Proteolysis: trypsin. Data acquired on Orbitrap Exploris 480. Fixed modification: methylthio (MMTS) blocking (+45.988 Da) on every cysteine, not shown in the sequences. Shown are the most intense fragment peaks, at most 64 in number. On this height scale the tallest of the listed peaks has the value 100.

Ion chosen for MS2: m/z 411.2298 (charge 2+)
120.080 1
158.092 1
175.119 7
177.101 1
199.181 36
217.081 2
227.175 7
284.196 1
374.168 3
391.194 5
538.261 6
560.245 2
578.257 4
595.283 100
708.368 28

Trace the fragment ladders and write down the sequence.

At charge 2+, a precursor m/z of 411.2298 gives a neutral mass of 820.445 Da.

y series, C-terminal residue first, counted from water plus a proton (19.018):
y1 175.119: +156.101 = R
y3 391.194: +216.075 = a gap (could be D + T, or E + S, in either order)
y4 538.261: +147.067 = F
y5 595.283: +57.022 = G
y6 708.368: +113.085 = L/I
The whole peptide (MH+) lies 113.08 above the last y ion, matching L/I

b ladder from the N-terminus, baseline proton = 1.007:
b2 227.175: +226.168 = perhaps L/I + L/I
b3 284.196: +57.021 = G

What the steps support is LLGF(216.075 Da)R; they leave the rest open. L = Leu or Ile.

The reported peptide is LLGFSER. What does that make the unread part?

SE weighs 216.075, for the gap of 216.075.
The whole peptide comes to 820.444 Da, against 820.445 measured.

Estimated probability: 99%
Marked peaks: 120.08 (immonium F); 158.09 (y_1-NH3); 175.12 (y_1); 199.18 (a_2); 217.08 (internal SE); 227.18 (b_2); 284.20 (b_3); 374.17 (y_3-NH3); 391.19 (y_3); 538.26 (y_4); 578.26 (y_5-NH3); 595.28 (y_5); 708.37 (y_6)